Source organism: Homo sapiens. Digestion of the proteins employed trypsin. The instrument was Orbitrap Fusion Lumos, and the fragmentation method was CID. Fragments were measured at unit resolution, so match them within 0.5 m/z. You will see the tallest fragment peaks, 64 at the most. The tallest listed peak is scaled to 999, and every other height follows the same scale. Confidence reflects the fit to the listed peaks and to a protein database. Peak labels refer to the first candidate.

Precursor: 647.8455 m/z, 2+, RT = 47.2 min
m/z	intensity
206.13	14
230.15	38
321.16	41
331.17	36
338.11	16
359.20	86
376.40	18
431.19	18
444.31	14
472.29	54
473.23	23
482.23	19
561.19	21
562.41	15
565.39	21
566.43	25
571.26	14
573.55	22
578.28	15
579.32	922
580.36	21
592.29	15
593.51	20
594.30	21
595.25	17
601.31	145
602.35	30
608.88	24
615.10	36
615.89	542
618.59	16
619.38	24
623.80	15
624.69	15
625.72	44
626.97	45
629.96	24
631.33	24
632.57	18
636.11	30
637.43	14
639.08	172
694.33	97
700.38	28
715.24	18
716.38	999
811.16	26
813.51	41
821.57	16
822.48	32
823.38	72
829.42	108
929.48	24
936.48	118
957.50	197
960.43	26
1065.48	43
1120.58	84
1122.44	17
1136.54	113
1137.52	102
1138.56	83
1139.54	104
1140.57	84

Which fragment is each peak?
579.32 is y4; 694.33 is y5; 823.38 is y6; 936.48 is y7; 359.20 is b1; 472.29 is b2; 601.31 is b3; 716.38 is b4; 829.42 is b5; 957.50 is b6; 1120.58 is b7; 321.16 is y2-NH3; 331.17 is a1; 444.31 is a2; 929.48 is a6; 639.08 is parent-H2O++; 473.23 is b2 M+1; 580.36 is y4 M+1; 602.35 is b3 M+1

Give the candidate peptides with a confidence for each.
(+229.16)-EIEDLQYR
Probability: 0.99

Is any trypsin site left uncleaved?
Zero missed sites.

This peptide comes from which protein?
RPA-related protein RADX (RADX, Q6NSI4), residues 538 to 545.

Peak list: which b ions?
b1, b2, b3, b4, b5, b6 and b7.

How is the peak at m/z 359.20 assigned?
That's b1 at m/z 359.20, in other words the first residue (E), charge 1+.